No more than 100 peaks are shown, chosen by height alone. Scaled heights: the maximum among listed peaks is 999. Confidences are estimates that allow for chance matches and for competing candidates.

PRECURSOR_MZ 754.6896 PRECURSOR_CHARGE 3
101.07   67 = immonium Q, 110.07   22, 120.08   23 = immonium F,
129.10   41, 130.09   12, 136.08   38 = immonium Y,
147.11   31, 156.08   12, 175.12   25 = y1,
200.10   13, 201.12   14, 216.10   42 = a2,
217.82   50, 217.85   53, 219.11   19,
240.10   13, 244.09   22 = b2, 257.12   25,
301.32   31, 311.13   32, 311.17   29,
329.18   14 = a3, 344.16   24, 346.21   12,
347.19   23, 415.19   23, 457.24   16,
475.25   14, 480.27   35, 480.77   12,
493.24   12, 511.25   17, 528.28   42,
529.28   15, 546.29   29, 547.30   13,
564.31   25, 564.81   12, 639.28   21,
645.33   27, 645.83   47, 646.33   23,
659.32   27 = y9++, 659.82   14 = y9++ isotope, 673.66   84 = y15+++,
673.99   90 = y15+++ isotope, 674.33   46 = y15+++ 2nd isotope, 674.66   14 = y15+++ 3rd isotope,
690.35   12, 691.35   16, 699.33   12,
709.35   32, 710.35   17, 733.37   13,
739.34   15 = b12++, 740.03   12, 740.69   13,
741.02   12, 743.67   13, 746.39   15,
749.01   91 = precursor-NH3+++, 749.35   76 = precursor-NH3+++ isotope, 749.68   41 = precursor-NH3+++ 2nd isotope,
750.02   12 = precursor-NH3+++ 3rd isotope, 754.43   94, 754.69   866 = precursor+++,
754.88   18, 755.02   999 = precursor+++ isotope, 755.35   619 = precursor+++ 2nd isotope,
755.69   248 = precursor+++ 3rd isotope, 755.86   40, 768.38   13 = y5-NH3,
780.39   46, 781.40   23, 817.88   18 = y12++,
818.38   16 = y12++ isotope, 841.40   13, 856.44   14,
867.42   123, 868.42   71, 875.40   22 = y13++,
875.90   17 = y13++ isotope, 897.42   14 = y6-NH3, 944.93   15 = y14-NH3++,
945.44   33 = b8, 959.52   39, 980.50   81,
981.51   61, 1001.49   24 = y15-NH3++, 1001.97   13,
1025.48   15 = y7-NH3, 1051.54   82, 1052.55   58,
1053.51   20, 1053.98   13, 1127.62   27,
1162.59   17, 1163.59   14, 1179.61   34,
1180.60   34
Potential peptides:
* NELRDSTEQFQEYYRQR | confident, 99%
PTMs: none; Precursor error: +0.4 ppm; Intensity explained: 65%; From protein: WD repeat-containing protein 47 (Wdr47, Q8CGF6); Position in protein: 418-434; Species: Mus musculus; Neutral mass: 2261.047 Da; Order not shown by the fragments: N1-E2, L3-R4, S6-E8, Q9-E12, Y13-Q16
Apparently also in the isolation window: ISQQALSAYAQAEK (2+), giving 147.11 = y1; 201.12 = b2; 347.19 = y3; 457.24 = b4; 475.25 = y4; 528.28 = b5; 546.29 = y5; 709.35 = y6; 780.39 = y7; 867.42 = y8; 980.50 = y9; 1051.54 = y10; 1179.61 = y11

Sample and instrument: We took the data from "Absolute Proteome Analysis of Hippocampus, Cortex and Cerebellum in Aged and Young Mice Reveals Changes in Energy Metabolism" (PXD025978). The sample was sourced from Mus musculus. Protease used: trypsin. For these measurements the instrument was Q Exactive HF and fragmentation was done by HCD.